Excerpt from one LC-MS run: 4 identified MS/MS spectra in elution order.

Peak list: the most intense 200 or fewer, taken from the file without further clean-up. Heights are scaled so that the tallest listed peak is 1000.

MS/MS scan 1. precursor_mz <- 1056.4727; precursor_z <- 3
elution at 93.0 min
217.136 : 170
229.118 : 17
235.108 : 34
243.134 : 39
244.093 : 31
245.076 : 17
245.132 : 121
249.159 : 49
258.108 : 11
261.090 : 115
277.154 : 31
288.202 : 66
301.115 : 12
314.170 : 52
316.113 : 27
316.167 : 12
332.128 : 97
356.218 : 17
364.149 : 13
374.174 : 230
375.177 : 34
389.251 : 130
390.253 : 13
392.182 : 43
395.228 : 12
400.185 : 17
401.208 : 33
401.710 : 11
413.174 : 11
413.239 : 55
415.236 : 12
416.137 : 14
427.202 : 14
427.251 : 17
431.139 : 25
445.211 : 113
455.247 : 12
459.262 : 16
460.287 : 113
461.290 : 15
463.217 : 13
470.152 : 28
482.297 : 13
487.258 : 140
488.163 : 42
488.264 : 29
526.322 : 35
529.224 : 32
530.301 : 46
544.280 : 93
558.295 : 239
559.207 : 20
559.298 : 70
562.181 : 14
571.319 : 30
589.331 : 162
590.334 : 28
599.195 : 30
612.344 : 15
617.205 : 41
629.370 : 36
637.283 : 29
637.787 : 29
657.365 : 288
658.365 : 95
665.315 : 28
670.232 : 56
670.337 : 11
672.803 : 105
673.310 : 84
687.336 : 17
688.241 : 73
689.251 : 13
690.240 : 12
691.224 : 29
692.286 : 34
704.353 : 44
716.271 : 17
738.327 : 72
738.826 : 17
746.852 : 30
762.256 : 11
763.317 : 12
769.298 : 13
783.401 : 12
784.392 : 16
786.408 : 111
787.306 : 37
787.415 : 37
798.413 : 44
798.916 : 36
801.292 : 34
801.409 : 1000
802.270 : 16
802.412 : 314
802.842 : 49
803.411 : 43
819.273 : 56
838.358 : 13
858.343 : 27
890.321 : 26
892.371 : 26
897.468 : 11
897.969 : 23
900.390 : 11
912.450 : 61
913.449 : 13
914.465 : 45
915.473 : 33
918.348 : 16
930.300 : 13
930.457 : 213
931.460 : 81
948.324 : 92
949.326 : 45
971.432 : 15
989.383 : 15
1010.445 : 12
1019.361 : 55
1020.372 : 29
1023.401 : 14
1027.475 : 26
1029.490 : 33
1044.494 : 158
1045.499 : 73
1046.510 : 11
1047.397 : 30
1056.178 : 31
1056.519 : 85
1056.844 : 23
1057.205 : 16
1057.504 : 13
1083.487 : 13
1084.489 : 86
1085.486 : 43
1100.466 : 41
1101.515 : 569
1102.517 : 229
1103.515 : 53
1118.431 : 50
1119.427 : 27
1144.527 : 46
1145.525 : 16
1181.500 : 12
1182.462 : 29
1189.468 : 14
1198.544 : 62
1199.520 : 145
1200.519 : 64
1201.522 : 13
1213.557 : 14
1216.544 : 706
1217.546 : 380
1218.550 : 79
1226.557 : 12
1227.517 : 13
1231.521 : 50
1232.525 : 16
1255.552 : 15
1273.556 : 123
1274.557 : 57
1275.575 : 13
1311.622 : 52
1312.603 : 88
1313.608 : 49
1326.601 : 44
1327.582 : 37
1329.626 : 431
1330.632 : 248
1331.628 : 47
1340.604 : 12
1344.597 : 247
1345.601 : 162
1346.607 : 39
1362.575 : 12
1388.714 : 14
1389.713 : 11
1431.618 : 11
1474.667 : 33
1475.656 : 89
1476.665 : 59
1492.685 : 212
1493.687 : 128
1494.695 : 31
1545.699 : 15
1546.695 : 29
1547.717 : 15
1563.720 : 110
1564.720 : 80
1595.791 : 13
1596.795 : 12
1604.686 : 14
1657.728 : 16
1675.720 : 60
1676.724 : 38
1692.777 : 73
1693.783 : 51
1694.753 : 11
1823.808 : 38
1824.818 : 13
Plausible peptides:
  MIELAVEQDDEAMEAYLDGNEPDEATLR: high, 99%
Peak annotations: 217.136 a2, 229.118 int. VE, 235.108 int. AY, 243.134 int. IE, 244.093 int. QD, 245.076 int. DE, 245.132 b2, 249.159 int. YL-CO, 258.108 int. EQ, 261.090 int. ME, 277.154 int. YL, 288.202 y2, 301.115 int. GNE, 314.170 int. ELA, 316.113 int. DEA, 332.128 int. EAM, 356.218 int. IEL, 364.149 int. EAY, 374.174 b3, 375.177 b3 isotope, 389.251 y3, 390.253 y3 isotope, 392.182 int. YLD, 400.185 int. LDGN, 401.208 y7^2, 401.710 y7^2 isotope, 413.239 int. ELAV, 416.137 int. DGNE, 431.139 int. DDEA, 459.262 a4, 460.287 y4, 461.290 y4 isotope, 463.217 int. AYLD, 487.258 b4, 488.163 int. EQDD, 488.264 b4 isotope, 530.301 a5, 558.295 b5, 559.298 b5 isotope, 571.319 y5-H2O, 589.331 y5, 590.334 y5 isotope, 629.370 a6, 657.365 b6, 658.365 b6 isotope, 665.315 y12^2, 687.336 y6-NH3, 704.353 y6, 746.852 y13^2, 783.401 y7-H2O, 786.408 b7, 787.415 b7 isotope, 801.409 y7, 802.412 y7 isotope, 803.411 y7 2nd isotope, 912.450 y8-H2O, 913.449 y8-H2O isotope, 914.465 b8, 915.473 b8 isotope, 930.457 y8, 931.460 y8 isotope, 1027.475 y9-NH3, 1029.490 b9, 1044.494 y9, 1045.499 y9 isotope, 1046.510 y9 2nd isotope, 1084.489 y10-NH3, 1085.486 y10-NH3 isotope, 1101.515 y10, 1102.517 y10 isotope, 1103.515 y10 2nd isotope, 1144.527 b10, 1145.525 b10 isotope, 1199.520 y11-NH3, 1200.519 y11-NH3 isotope, 1201.522 y11-NH3 2nd isotope, 1216.544 y11, 1217.546 y11 isotope, 1218.550 y11 2nd isotope, 1255.552 b11-H2O, 1273.556 b11, 1274.557 b11 isotope, 1311.622 y12-H2O, 1312.603 y12-NH3, 1313.608 y12-NH3 isotope, 1327.582 b12-NH3, 1329.626 y12, 1330.632 y12 isotope, 1331.628 y12 2nd isotope, 1344.597 b12, 1345.601 b12 isotope, 1346.607 b12 2nd isotope, 1474.667 y13-H2O, 1492.685 y13, 1493.687 y13 isotope, 1494.695 y13 2nd isotope, 1546.695 y14-NH3, 1563.720 y14, 1564.720 y14 isotope, 1604.686 b14, 1675.720 b15, 1676.724 b15 isotope, 1692.777 y15, 1693.783 y15 isotope, 1823.808 y16, 1824.818 y16 isotope

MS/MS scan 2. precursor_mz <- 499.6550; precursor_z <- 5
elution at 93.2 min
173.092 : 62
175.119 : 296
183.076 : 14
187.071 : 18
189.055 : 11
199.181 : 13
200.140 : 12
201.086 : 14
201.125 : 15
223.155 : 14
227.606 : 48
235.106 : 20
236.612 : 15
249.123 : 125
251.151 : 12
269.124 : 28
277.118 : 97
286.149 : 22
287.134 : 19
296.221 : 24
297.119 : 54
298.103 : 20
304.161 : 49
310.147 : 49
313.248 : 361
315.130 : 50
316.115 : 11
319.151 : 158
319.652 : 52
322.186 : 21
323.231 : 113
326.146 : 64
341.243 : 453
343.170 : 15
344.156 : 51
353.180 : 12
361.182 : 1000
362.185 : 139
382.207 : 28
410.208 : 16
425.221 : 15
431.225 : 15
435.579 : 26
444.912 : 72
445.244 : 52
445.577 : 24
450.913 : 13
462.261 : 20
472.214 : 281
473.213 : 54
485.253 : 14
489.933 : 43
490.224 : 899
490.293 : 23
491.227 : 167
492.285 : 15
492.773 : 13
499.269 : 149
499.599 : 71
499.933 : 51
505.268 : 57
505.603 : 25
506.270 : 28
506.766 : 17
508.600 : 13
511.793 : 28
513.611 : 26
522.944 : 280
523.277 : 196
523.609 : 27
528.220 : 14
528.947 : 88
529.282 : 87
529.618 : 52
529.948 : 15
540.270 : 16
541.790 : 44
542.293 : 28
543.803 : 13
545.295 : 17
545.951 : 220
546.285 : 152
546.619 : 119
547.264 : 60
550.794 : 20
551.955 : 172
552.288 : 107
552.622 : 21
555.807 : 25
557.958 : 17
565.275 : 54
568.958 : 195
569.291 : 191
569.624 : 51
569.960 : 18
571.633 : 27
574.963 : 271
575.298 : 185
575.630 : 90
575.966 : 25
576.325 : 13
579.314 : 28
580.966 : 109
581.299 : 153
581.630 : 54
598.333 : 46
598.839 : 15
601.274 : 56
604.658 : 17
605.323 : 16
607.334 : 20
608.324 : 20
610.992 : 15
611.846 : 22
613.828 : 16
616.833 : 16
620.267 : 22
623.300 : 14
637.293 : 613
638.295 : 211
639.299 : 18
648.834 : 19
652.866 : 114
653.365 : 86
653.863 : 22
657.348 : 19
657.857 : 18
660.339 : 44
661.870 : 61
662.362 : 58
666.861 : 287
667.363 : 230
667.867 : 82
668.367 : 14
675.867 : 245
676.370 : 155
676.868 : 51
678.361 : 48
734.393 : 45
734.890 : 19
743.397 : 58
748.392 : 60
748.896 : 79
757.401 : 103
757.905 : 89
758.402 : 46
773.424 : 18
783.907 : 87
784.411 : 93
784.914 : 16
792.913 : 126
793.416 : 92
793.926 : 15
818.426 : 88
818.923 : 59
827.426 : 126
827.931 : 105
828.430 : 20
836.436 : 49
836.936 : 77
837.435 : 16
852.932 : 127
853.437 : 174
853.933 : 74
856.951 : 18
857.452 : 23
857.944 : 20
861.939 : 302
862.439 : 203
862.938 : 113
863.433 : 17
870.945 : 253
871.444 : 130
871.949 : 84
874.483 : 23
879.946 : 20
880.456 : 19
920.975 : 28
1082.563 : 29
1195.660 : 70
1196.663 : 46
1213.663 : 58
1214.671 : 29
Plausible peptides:
  EANIHILTHALHYASSVFEGER: high, 99%
Peak annotations: 173.092 a2, 175.119 y1, 183.076 b2-H2O, 187.071 int. EG, 201.086 b2, 223.155 int. IH-CO, 235.106 int. YA, 236.612 y4-H2O^2, 249.123 int. FE-CO, 251.151 int. IH, 277.118 int. FE, 286.149 y2-H2O, 287.134 a3, 297.119 b3-H2O, 298.103 b3-NH3, 304.161 y2, 310.147 y5-H2O^2, 315.130 b3, 316.115 int. EGE, 319.151 y5^2, 319.652 y5^2 isotope, 322.186 int. HAL, 343.170 y3-H2O, 344.156 y3-NH3, 361.182 y3, 362.185 y3 isotope, 410.208 b4-H2O, 450.913 b12^3, 472.214 y4-H2O, 485.253 int. ALHY, 490.224 y4, 491.227 y4 isotope, 505.268 b13^3, 505.603 b13^3 isotope, 528.947 b14^3, 529.282 b14^3 isotope, 529.618 b14^3 2nd isotope, 529.948 b14^3 3rd isotope, 541.790 b10-H2O^2, 542.293 b10-H2O^2 isotope, 547.264 b5-H2O, 550.794 b10^2, 557.958 b15^3, 565.275 b5, 598.333 b11-H2O^2, 598.839 b11-H2O^2 isotope, 607.334 b11^2, 620.267 y5-NH3, 637.293 y5, 638.295 y5 isotope, 639.299 y5 2nd isotope, 660.339 b6-H2O, 666.861 b12-H2O^2, 667.363 b12-H2O^2 isotope, 667.867 b12-H2O^2 2nd isotope, 668.367 b12-H2O^2 3rd isotope, 675.867 b12^2, 676.370 b12^2 isotope, 676.868 b12^2 2nd isotope, 678.361 b6, 748.392 b13-H2O^2, 748.896 b13-H2O^2 isotope, 757.401 b13^2, 757.905 b13^2 isotope, 758.402 b13^2 2nd isotope, 773.424 b7-H2O, 783.907 b14-H2O^2, 784.411 b14-NH3^2, 784.914 b14-NH3^2 isotope, 792.913 b14^2, 793.416 b14^2 isotope, 827.426 b15-H2O^2, 827.931 b15-H2O^2 isotope, 828.430 b15-H2O^2 2nd isotope, 836.436 b15^2, 836.936 b15^2 isotope, 837.435 b15^2 2nd isotope, 870.945 b16-H2O^2, 871.444 b16-H2O^2 isotope, 871.949 b16-H2O^2 2nd isotope, 874.483 b8-H2O, 879.946 b16^2, 920.975 b17-NH3^2, 1082.563 b10-H2O, 1195.660 b11-H2O, 1196.663 b11-H2O isotope, 1213.663 b11, 1214.671 b11 isotope

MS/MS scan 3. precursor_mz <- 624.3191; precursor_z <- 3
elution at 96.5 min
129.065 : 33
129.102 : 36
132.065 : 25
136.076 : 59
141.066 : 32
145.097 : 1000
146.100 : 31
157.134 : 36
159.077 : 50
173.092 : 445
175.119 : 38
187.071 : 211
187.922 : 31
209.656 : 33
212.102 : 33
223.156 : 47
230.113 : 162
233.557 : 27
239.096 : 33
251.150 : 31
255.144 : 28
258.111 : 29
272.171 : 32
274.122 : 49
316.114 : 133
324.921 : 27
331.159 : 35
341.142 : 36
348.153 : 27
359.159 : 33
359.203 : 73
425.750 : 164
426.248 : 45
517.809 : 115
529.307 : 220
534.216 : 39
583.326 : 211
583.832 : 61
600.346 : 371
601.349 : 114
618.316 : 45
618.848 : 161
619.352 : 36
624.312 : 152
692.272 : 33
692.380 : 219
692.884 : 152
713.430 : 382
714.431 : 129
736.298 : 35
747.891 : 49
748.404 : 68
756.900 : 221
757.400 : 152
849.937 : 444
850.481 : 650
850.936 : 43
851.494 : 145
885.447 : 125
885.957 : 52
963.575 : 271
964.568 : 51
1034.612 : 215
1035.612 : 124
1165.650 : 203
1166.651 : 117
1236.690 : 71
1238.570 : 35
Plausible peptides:
  TAGEEFAMALHLAGLSPR: high, 99%
Peak annotations: 129.065 int. AG, 145.097 a2, 146.100 a2 isotope, 159.077 int. GE-CO, 173.092 b2, 175.119 y1, 187.071 int. GE, 212.102 b3-H2O, 223.156 int. LH-CO, 230.113 b3, 251.150 int. LH, 255.144 y2-NH3, 272.171 y2, 274.122 int. AMA, 316.114 int. GEE, 331.159 a4, 341.142 b4-H2O, 348.153 int. EFA, 359.159 b4, 359.203 y3, 425.750 y8^2, 426.248 y8^2 isotope, 517.809 y10^2, 529.307 y5, 583.326 y11^2, 583.832 y11^2 isotope, 600.346 y6, 601.349 y6 isotope, 618.316 precursor-H2O^3, 618.848 y12^2, 619.352 y12^2 isotope, 692.380 y13^2, 692.884 y13^2 isotope, 713.430 y7, 714.431 y7 isotope, 747.891 y14-H2O^2, 756.900 y14^2, 757.400 y14^2 isotope, 849.937 y16^2, 850.481 y8, 885.447 y17^2, 963.575 y9, 1034.612 y10, 1035.612 y10 isotope, 1165.650 y11, 1166.651 y11 isotope, 1236.690 y12

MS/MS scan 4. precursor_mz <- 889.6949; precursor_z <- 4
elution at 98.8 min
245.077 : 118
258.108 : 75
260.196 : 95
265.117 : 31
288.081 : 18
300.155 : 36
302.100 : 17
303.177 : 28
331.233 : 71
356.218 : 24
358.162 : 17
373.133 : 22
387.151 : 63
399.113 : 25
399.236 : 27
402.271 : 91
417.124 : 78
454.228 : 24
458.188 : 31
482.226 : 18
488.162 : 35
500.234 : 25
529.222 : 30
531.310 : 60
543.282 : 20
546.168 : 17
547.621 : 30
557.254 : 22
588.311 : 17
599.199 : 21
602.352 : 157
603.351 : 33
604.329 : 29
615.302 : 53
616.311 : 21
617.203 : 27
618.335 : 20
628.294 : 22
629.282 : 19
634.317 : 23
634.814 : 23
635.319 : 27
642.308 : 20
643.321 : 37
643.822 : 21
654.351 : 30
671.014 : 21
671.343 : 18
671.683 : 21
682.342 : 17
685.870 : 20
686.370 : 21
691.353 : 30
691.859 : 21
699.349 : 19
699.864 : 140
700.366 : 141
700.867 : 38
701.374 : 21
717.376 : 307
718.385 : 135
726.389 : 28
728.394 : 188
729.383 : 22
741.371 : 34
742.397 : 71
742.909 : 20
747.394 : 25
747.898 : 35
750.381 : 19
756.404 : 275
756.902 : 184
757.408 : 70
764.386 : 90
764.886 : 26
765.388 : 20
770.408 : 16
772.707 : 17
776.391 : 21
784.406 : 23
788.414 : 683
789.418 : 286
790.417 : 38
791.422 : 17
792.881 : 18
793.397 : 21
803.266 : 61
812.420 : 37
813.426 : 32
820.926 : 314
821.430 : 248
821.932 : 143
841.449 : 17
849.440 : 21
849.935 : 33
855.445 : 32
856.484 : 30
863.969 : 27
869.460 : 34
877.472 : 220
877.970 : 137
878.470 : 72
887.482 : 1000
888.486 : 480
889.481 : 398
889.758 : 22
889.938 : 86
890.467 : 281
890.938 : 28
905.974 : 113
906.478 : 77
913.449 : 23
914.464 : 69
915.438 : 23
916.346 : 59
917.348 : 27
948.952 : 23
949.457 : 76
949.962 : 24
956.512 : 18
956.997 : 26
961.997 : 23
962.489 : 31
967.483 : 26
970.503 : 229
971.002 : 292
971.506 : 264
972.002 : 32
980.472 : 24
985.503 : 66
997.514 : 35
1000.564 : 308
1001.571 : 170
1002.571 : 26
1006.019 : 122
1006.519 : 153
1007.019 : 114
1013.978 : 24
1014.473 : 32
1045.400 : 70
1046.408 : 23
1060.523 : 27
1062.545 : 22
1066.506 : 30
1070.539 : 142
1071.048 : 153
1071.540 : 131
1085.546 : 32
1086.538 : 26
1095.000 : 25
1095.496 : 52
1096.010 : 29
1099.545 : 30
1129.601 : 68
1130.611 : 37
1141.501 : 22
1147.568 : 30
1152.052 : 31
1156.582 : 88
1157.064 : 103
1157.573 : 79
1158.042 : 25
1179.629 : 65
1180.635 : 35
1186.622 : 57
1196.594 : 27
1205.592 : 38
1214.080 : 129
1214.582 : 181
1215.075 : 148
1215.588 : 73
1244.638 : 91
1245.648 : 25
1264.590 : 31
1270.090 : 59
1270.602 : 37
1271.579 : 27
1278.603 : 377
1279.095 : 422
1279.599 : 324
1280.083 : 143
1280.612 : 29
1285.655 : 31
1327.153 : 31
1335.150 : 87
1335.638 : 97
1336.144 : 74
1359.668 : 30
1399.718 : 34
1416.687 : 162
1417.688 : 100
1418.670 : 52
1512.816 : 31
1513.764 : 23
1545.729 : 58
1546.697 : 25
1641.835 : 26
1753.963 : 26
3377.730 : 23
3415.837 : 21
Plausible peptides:
  RIESELKDNAELIELGEAEGDDEIVADAEAALK: high, 99%
Peak annotations: 245.077 int. DE, 258.108 int. GEA, 260.196 y2, 288.081 int. GDD, 300.155 int. ELG, 302.100 int. EGD, 331.233 y3, 356.218 int. ELI, 358.162 int. DEI, 373.133 int. AEGD, 387.151 int. GEAE, 399.236 b3, 402.271 y4, 417.124 int. EGDD, 531.310 y5, 543.282 b9^2, 547.621 b14^3, 602.352 y6, 603.351 y6 isotope, 604.329 b16^3, 615.302 b5, 634.317 b11-H2O^2, 634.814 b11-NH3^2, 635.319 b11-NH3^2 isotope, 643.321 b11^2, 643.822 b11^2 isotope, 671.014 b18^3, 671.343 b18^3 isotope, 671.683 b18^3 2nd isotope, 691.353 b12-NH3^2, 691.859 b12-NH3^2 isotope, 699.864 b12^2, 700.366 b12^2 isotope, 700.867 b12^2 2nd isotope, 701.374 b12^2 3rd isotope, 717.376 y7, 718.385 y7 isotope, 728.394 b6, 747.394 b13-H2O^2, 747.898 b13-NH3^2, 756.404 b13^2, 756.902 b13^2 isotope, 757.408 b13^2 2nd isotope, 770.408 y8-H2O, 788.414 y8, 789.418 y8 isotope, 790.417 y8 2nd isotope, 791.422 y8 3rd isotope, 812.420 b14-NH3^2, 820.926 b14^2, 821.430 b14^2 isotope, 821.932 b14^2 2nd isotope, 856.484 b7, 869.460 y9-H2O, 877.472 b15^2, 877.970 b15^2 isotope, 878.470 b15^2 2nd isotope, 887.482 y9, 888.486 y9 isotope, 905.974 b16^2, 906.478 b16^2 isotope, 949.457 y19-H2O^2, 949.962 y19-H2O^2 isotope, 961.997 b17-NH3^2, 970.503 b17^2, 971.002 b17^2 isotope, 971.506 b17^2 2nd isotope, 972.002 b17^2 3rd isotope, 997.514 b18-NH3^2, 1000.564 y10, 1001.571 y10 isotope, 1002.571 y10 2nd isotope, 1006.019 b18^2, 1006.519 b18^2 isotope, 1007.019 b18^2 2nd isotope, 1013.978 y20-H2O^2, 1014.473 y20-NH3^2, 1070.539 b19^2, 1071.048 b19^2 isotope, 1085.546 b9, 1129.601 y11, 1130.611 y11 isotope, 1147.568 b21-H2O^2, 1156.582 b10, 1214.080 b22^2, 1214.582 b22^2 isotope, 1215.075 b22^2 2nd isotope, 1215.588 b22^2 3rd isotope, 1244.638 y12, 1245.648 y12 isotope, 1270.090 b23-NH3^2, 1270.602 b23-NH3^2 isotope, 1278.603 b23^2, 1279.095 b23^2 isotope, 1279.599 b23^2 2nd isotope, 1285.655 b11, 1335.150 b24^2, 1359.668 y13, 1416.687 y14, 1417.688 y14 isotope, 1545.729 y15

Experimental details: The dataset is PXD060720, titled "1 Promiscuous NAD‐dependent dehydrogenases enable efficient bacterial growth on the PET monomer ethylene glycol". Biological source: Paracoccus denitrificans SD1. Conditions of this sample: material: cells. Digestion: trypsin. MS2 spectra: HCD, acquired on Orbitrap Exploris 480.